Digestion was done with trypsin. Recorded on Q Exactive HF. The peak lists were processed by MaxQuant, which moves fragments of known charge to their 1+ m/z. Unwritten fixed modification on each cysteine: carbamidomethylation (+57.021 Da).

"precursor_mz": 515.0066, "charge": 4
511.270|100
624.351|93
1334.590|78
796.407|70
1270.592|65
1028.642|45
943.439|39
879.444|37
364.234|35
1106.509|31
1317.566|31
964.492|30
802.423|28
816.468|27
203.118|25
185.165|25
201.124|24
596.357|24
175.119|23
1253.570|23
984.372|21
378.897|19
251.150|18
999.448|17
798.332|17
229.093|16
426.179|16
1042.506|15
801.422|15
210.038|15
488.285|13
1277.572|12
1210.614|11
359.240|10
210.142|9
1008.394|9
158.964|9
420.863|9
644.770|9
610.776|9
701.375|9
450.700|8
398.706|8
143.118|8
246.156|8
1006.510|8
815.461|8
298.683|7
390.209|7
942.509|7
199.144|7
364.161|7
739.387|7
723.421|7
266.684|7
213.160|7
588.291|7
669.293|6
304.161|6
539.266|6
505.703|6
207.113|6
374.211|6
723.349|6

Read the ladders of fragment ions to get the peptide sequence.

Precursor neutral mass is 2055.997 Da (m/z 515.0066, charge state 4+).

The y-ion series, read from the C-terminus, with a start of 19.018 (water plus a proton):
y1 175.119: +156.101 = R
y2 246.156: +71.037 = A
y3 359.240: +113.084 = L/I
y4 488.285: +129.045 = E
y6 739.387: +251.102 = a gap that could be H + N
y7 796.407: +57.020 = G
y8 943.439: +147.032 = M(+15.99)
y9 1106.509: +163.070 = Y
y11 1277.572: +171.063 = a gap that could be G + N
y12 1334.590: +57.018 = G
From the last y ion up to MH+: 722.41 = a gap, left open

b ladder (N-terminus first), start = proton (1.007):
b2 251.150: +250.143 = a gap that could be H + L/I
b3 364.234: +113.084 = L/I
b4 511.270: +147.036 = M(+15.99)
b5 624.351: +113.081 = L/I
b6 723.421: +99.070 = V

Result: [250.143]LM[Oxidation]LVG[171.063]YM[Oxidation]G[251.102]ELAR, incomplete where a mass is shown. Mass does not tell L from I, so L stands for either.

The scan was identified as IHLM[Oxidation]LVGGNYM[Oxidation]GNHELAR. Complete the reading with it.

- IH: calculated 250.143, observed 250.143
- GN: calculated 171.064, observed 171.063
- NH: calculated 251.102, observed 251.102
Total: 2055.998 Da calculated, 2055.997 Da from the precursor.

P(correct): 0.99
Marked peaks: 175.12 -> y1, 185.17 -> int(LV-CO), 213.16 -> int(LV), 229.09 -> int(GGN), 246.16 -> y2, 251.15 -> b2, 359.24 -> y3, 364.23 -> b3, 374.21 -> int(LM[Oxidation]L), 398.71 -> y7^2, 488.29 -> y4, 511.27 -> b4, 596.36 -> a5, 610.78 -> y10^2, 624.35 -> b5, 723.42 -> b6, 739.39 -> y6, 796.41 -> y7, 879.44 -> y8-CH4SO, 943.44 -> y8, 1042.51 -> y9-CH4SO, 1106.51 -> y9, 1270.59 -> y12-CH4SO, 1277.57 -> y11, 1317.57 -> y12-NH3, 1334.59 -> y12